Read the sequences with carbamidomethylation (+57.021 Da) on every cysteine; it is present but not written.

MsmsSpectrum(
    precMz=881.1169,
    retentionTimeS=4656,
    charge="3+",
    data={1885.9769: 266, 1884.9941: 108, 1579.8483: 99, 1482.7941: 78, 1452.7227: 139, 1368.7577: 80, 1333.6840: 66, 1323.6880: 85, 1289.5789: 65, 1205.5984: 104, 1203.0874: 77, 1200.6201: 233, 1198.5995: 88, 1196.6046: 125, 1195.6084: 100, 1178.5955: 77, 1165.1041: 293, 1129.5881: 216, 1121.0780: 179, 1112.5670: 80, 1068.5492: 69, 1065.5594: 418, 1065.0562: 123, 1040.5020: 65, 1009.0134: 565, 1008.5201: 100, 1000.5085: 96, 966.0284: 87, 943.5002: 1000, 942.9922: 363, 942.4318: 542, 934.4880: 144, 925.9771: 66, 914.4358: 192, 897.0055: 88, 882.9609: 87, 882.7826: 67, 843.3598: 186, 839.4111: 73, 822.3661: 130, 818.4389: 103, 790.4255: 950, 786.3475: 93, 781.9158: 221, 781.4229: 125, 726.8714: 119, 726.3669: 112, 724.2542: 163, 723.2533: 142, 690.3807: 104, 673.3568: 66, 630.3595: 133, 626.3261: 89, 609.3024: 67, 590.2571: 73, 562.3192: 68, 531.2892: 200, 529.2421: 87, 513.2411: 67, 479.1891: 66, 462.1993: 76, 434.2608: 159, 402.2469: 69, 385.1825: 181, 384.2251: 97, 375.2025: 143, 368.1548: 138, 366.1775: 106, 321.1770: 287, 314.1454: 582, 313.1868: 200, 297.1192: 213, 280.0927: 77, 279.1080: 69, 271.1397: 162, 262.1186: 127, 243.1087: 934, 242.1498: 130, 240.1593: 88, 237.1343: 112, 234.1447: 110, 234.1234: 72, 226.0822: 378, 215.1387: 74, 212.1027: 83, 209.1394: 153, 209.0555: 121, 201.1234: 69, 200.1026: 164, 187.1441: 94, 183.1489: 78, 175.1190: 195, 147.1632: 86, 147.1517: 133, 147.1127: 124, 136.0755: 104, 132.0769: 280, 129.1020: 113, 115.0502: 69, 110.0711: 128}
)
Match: NQAAQLMPAATVNRDEIQQQISSK
Assignment confidence: 99%
Modifications: none
Theoretical neutral mass: 2640.3290 Da
Precursor error: -0.0 ppm
Matched intensity: 30%
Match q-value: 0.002
Organism: Saccharomyces cerevisiae
Precursor neutral mass: 2640.329 Da
Peptide ends: one end was not made by the enzyme
Order taken from the database: N1-Q2, P8-V12, N13-I17
Peak labels: [(129.1020, "y1-H2O"), (147.1127, "y1"), (226.0822, "b2-NH3"), (234.1447, "y2"), (243.1087, "b2"), (271.1397, "int(QAA)"), (297.1192, "b3-NH3"), (313.1868, "int(AQL)"), (314.1454, "b3"), (321.1770, "y3"), (368.1548, "b4-NH3"), (384.2251, "int(AAQL)"), (385.1825, "b4"), (434.2608, "y4"), (513.2411, "b5"), (562.3192, "y5"), (609.3024, "b6-NH3"), (626.3261, "b6"), (673.3568, "y6-NH3"), (690.3807, "y6"), (818.4389, "y7"), (942.9922, "y17 2+"), (1008.5201, "y18 2+"), (1065.0562, "y19 2+"), (1178.5955, "b12-H2O"), (1196.6046, "b12")]

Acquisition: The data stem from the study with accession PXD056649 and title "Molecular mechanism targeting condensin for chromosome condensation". Species sampled: Saccharomyces cerevisiae. Recorded for this sample: material: recombinant full-length Sgo1 with condensin holo-complex; treatment: BS3 crosslinking; extract: gel band, GluC then trypsin digest. Enzyme: trypsin. Which instrument? Orbitrap Fusion Lumos.